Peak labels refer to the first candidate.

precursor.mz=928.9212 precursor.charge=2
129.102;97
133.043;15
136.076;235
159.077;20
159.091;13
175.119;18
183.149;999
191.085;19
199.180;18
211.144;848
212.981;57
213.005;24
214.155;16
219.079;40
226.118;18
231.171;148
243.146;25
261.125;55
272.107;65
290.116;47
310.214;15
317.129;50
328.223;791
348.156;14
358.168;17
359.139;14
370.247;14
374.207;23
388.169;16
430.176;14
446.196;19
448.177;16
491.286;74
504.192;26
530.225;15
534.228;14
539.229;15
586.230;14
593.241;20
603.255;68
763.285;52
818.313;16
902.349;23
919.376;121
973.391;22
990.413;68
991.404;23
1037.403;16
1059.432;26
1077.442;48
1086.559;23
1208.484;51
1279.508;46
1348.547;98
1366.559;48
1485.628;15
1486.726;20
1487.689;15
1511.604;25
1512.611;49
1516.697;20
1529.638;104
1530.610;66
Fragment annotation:
Imm-C(cam) 133.04
Imm-Y 136.08
internal AS 159.08
internal PI-CO 183.15
internal SM-CO 191.09
internal PI 211.14
internal SM 219.08
b(2)-NH3 226.12
y(2) 231.17
b(2) 243.15
internal YP 261.13
internal ASM-H2O 272.11
internal ASM 290.12
y(3)-H2O 310.21
internal C(cam)GV 317.13
y(3) 328.22
internal SYP 348.16
b(3) 358.17
internal YPI 374.21
y(4) 491.29
b(10)-H2O²⁺ 530.23
b(10)²⁺ 539.23
b(5)-NH3 586.23
b(5) 603.26
b(6) 763.29
b(8)-NH3 902.35
b(8) 919.38
b(9)-NH3 973.39
b(9) 990.41
b(10)-H2O 1059.43
b(10) 1077.44
b(11) 1208.48
b(12) 1279.51
b(13)-H2O 1348.55
b(13) 1366.56
b(14)-H2O 1511.60
b(14)-NH3 1512.61
b(14) 1529.64
Proposed sequence: NKDNMC(cam)GVASMASYPIV
Confidence: toss-up, 50%
Other candidates: NKDNMC(cam)GVASMASYPLV - toss-up, 50%

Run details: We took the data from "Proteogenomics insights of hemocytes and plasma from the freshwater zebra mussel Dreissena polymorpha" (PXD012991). The sample under study is from Dreissena polymorpha. Peptides were produced with trypsin as the protease. The peptides were measured on Q Exactive.